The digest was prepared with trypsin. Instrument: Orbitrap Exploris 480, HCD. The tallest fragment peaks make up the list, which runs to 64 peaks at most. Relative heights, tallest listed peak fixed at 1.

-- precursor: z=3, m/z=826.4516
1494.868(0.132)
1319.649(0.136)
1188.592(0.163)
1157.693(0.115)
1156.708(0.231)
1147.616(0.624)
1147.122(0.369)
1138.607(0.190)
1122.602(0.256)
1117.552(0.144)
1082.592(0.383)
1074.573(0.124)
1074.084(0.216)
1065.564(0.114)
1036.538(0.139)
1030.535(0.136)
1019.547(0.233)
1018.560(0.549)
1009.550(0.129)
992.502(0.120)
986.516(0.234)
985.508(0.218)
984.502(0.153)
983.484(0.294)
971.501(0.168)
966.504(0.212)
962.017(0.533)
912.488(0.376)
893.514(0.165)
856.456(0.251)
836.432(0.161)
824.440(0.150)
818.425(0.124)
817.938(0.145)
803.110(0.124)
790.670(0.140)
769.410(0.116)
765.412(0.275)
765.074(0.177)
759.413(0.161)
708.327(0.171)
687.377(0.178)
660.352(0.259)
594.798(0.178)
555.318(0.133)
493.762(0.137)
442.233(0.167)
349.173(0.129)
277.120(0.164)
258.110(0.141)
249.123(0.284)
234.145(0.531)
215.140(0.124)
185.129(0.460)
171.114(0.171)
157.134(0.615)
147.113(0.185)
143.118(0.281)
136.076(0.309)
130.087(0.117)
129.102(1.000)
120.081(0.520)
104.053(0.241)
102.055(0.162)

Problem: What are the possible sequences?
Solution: ALEQLVLTREELVFKEMVDSK [near certain]

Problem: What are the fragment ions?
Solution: y1 147.113; y2 234.145; y3 349.173; y6 708.327; y7 836.432; y8 983.484; y15²⁺ 912.488; y16²⁺ 962.017; y17²⁺ 1018.560; y18²⁺ 1082.592; y19²⁺ 1147.122; y19³⁺ 765.074; b2 185.129; b4 442.233; b5 555.318; b13 1494.868; b19²⁺ 1122.602; y1-H2O 129.102; y1-NH3 130.087; y17-H2O²⁺ 1009.550; y18-NH3²⁺ 1074.084; y19-NH3²⁺ 1138.607; a2 157.134; LT internal 215.140; EQ internal 258.110; Imm-E 102.055; Imm-M 104.053; Imm-F 120.081; y19³⁺+i 765.412; y19²⁺+i 1147.616